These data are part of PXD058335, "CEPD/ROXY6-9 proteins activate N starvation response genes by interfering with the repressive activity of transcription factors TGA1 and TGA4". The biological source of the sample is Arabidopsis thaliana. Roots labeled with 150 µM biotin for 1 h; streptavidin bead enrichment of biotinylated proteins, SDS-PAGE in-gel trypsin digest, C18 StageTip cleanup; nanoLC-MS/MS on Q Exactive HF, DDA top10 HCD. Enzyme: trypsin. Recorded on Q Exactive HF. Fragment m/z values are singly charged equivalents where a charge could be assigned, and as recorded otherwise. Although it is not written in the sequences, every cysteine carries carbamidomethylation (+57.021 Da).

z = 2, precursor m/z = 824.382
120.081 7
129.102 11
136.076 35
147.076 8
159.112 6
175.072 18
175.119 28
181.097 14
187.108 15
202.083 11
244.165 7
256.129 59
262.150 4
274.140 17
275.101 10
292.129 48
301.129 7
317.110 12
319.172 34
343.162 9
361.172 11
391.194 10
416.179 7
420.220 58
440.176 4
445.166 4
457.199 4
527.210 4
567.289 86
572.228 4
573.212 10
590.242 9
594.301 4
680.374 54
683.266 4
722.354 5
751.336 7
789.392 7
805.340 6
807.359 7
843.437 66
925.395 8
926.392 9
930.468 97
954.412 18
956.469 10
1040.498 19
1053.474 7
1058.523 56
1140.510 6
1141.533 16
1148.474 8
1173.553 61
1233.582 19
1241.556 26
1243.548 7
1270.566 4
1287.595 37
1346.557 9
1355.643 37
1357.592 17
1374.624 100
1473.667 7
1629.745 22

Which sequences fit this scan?
SSVSNDQSYLFTGSR (prob. 99%)

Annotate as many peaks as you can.
175.119: y1
262.150: y2
319.172: y3
420.220: y4
567.289: y5
680.374: y6
843.437: y7
930.468: y8
1058.523: y9
1173.553: y10
1287.595: y11
1374.624: y12
175.072: b2
274.140: b3
361.172: b4
590.242: b6
805.340: b8
1270.566: y11-NH3
1357.592: y12-NH3
256.129: b3-H2O
343.162: b4-H2O
457.199: b5-H2O
572.228: b6-H2O
573.212: b6-NH3
147.076: a2
159.112: internal-SV-CO
187.108: internal-SV
202.083: internal-SN
317.110: internal-SND
416.179: internal-VSND
445.166: internal-SNDQ
120.081: imm(F)
136.076: imm(Y)

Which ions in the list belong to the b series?
b2, b3, b4, b6 and b8.

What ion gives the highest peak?
You are looking at y12 at m/z 1374.624, which corresponds to the last 12 residues (SNDQSYLFTGSR), charge 1+.

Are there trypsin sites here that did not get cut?
The peptide contains none.